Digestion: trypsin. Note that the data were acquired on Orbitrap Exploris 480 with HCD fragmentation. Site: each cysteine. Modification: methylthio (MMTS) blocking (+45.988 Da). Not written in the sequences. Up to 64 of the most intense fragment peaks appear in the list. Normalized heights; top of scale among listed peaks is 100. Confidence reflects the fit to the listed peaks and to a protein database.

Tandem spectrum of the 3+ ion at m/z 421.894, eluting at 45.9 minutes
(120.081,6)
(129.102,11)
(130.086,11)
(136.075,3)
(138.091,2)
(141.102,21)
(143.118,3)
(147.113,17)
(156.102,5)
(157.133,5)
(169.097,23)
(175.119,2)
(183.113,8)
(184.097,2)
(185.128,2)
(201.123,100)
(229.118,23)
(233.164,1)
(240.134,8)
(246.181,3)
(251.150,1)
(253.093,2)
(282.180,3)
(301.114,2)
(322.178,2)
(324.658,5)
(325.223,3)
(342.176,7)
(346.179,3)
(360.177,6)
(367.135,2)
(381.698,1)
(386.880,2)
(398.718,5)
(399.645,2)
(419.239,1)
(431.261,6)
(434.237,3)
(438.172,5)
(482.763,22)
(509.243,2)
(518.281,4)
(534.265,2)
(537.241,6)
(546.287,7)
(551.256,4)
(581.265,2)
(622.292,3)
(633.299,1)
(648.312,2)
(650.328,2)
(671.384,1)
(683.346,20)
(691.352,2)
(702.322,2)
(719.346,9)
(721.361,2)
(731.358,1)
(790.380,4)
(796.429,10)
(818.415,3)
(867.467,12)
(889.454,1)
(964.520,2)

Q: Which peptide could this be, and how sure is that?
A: DLAPAIHDNAVK
Chance of being right: 99%
Alternative assignments: none

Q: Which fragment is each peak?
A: [(129.102, "y1-18"), (130.086, "y1-17"), (141.102, "AP-28 internal"), (147.113, "y1"), (157.133, "LA-28 internal"), (169.097, "AP internal"), (185.128, "LA internal"), (201.123, "a2"), (229.118, "b2"), (240.134, "APA internal"), (246.181, "y2"), (251.150, "IH internal"), (253.093, "HD internal"), (282.180, "LAP internal"), (301.114, "DNA internal"), (322.178, "y9^3"), (342.176, "y6^2"), (367.135, "HDN internal"), (398.718, "y7^2"), (419.239, "PAIH internal"), (431.261, "y4"), (434.237, "y8^2"), (438.172, "HDNA internal"), (482.763, "y9^2"), (518.281, "y10^2"), (534.265, "PAIHD internal"), (546.287, "y5"), (648.312, "PAIHDN internal"), (683.346, "y6"), (796.429, "y7"), (867.467, "y8"), (964.520, "y9")]